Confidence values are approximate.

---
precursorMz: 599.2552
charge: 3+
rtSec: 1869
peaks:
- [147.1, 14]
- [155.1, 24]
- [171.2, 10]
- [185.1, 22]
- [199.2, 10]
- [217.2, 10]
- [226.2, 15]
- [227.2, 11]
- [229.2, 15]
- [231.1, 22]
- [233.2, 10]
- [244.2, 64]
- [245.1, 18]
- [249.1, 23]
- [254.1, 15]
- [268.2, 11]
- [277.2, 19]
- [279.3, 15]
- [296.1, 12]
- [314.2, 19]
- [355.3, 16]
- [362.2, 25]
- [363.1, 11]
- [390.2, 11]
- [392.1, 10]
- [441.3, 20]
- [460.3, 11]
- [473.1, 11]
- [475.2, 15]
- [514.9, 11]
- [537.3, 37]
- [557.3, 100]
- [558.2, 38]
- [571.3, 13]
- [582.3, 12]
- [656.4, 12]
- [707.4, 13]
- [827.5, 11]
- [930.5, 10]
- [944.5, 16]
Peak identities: y1+ +K at 147.1 | y2+ +P at 244.2 | y4+ +SE at 460.3 | y5+ +P at 557.3 | y5++ at 279.3 | y6+ +V at 656.4 | y8+ +GN at 827.5 | y9+ +C at 930.5 | b2+ +DD at 231.1 | b3+ +M at 362.2 | b4+ +I at 475.2 | y2-H2O+ at 226.2 | y3-H2O+ at 355.3 | y5+ isotope at 558.2
Candidate: DDMIFEDCGNVPSEPK
ID confidence: 99%
Modifications: none; Elemental formula: C75H114N18O29S2; Precursor error: -0.2 ppm; Explained intensity: 48%; Bonds covered: 10 of 15; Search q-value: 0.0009; Taxon: Mus musculus; Observed mass: 1794.744 Da; Order not fixed by the main ion series: F5-D7, G9-N10, S13-E14

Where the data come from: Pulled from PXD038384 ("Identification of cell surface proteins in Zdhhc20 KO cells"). In terms of species, the sample is from Mus musculus. Conditions of this sample: material: pancreatic cancer cells; genotype: wild type (parental); extract: cell surface biotinylation enrichment. Enzyme used for proteolysis: trypsin. Instrument: Orbitrap Fusion Lumos, HCD. Fragment m/z values are accurate only to about 0.5.